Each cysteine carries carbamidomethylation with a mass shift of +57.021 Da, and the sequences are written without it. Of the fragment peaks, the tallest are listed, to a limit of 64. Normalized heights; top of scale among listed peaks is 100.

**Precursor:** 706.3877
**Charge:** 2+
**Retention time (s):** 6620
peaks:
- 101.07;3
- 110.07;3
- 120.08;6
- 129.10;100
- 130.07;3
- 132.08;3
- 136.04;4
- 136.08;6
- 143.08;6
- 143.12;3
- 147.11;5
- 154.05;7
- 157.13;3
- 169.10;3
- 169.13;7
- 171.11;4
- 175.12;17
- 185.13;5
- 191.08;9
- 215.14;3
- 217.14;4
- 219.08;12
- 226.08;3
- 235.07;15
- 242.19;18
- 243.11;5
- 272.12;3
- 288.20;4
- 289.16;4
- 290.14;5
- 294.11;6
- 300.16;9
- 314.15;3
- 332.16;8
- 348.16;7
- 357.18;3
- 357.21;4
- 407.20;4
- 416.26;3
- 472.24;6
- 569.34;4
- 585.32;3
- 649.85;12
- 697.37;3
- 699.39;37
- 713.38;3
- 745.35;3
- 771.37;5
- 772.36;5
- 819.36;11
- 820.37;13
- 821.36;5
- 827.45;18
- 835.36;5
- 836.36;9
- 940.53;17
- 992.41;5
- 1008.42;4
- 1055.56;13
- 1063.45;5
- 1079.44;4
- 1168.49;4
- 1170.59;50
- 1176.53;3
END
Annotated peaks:
175.12 → y1 +R
288.20 → y2 +L
416.26 → y3 +Q
699.39 → y5 +PW
827.45 → y6 +Q
940.53 → y7 +I
1055.56 → y8 +D
1170.59 → y9 +N[Deamidated]
649.85 → y10++ +K
242.19 → b2 +LK
357.21 → b3 +N[Deamidated]
472.24 → b4 +D
585.32 → b5 +I
713.38 → b6 +Q
357.18 → internal DIQ
101.07 → immonium Q
Suggested sequence: LKN[Deamidated]DIQPWQLR
Assignment confidence: 99%
PTMs: deamidation on N3
Molecular formula: C64H102N18O18
Calculated monoisotopic mass: 1410.7619 Da
Precursor mass error: -0.8 ppm
Explained intensity: 37%
Order taken from the database: P7-W8

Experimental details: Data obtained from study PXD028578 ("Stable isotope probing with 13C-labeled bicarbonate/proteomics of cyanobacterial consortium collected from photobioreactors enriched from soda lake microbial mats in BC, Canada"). Sample source (organism): Phormidium sp. OSCR. Cell pellets lysed in SDT buffer with bead beating and heating; FASP tryptic digestion; nanoLC on 50 cm PepMap C18 column, 260 min gradient, Q Exactive Plus Orbitrap; 13C/12C of peptides by Calis-p. Proteolysis: trypsin. How were the ions fragmented? By HCD.